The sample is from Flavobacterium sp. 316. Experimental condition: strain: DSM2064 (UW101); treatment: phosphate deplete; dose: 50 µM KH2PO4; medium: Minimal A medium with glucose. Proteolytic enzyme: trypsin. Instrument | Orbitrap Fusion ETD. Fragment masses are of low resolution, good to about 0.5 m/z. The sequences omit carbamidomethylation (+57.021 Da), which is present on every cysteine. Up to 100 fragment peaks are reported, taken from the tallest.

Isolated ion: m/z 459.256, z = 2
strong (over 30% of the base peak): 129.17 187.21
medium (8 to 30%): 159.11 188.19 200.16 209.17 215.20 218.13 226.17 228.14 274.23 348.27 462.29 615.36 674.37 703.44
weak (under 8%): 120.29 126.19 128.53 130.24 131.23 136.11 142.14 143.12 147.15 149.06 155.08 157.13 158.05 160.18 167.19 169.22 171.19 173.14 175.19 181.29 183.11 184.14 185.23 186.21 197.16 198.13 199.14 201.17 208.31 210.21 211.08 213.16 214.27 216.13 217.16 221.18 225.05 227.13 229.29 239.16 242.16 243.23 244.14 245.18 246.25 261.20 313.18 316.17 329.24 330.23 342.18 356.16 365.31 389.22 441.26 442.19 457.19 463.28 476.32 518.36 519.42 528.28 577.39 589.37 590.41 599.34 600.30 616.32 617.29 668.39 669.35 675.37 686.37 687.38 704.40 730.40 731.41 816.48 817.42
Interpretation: TLNLQSNK
Chance of being right: 0.99
Also possible: none in contention
Modifications: none | Formula: C38H68N12O14 | Share of listed intensity explained: 43% | Bonds covered: 6 of 7 | Order taken from the database: T1-L2
Ions assigned: 129.17 is y1-H2O | 147.15 is y1 | 187.21 is a2 | 215.20 is b2 | 244.14 is y2-NH3 | 261.20 is y2 | 329.24 is b3 | 330.23 is y3-H2O | 348.27 is y3 | 476.32 is y4 | 589.37 is y5 | 590.41 is y5 isotope | 686.37 is y6-NH3 | 687.38 is y6-NH3 isotope | 703.44 is y6 | 704.40 is y6 isotope